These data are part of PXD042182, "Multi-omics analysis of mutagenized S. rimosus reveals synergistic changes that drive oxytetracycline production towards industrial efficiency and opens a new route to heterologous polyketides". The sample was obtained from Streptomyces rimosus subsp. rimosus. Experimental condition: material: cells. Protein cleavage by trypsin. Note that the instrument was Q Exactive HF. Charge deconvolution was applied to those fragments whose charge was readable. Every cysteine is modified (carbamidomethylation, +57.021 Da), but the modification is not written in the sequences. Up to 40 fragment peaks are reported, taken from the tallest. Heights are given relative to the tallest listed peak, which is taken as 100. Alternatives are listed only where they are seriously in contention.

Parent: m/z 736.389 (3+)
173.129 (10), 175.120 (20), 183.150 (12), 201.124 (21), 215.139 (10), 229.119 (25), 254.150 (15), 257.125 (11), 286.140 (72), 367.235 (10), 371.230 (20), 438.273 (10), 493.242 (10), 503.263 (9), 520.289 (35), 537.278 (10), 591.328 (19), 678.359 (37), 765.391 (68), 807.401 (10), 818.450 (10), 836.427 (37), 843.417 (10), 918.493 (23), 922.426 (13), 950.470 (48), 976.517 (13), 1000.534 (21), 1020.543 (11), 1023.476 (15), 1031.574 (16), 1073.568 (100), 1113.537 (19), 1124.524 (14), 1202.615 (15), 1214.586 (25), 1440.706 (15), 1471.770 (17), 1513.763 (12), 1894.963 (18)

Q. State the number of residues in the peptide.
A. 22 residues.

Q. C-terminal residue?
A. Arginine (R).

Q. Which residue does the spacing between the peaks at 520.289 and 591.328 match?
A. The match is alanine (A): gap 71.039, residue mass 71.037.

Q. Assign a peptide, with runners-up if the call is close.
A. AANPGVLAVTVTYNASSAPTFR
Chance of being right: 99%
Also possible: -

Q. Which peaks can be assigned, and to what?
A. 173.129 = int(VT-CO), 175.120 = y1, 201.124 = int(VT), 254.150 = int(PGV), 257.125 = b3, 367.235 = int(PGVL), 371.230 = int(AVTV), 438.273 = int(PGVLA), 493.242 = b6-NH3, 503.263 = y4-NH3, 520.289 = y4, 591.328 = y5, 678.359 = y6, 765.391 = y7, 836.427 = y8, 918.493 = y18-H2O²⁺, 950.470 = y9, 1113.537 = y10, 1214.586 = y11, 1513.763 = y14

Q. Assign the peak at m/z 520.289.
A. m/z 520.289 is identified as y4, representing the last 4 residues (PTFR), charge 1+.

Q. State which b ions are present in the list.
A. b3.

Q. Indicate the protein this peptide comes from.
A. Extracellular small neutral protease (snpA1, A0ABY3YSY9), residues 74 to 95.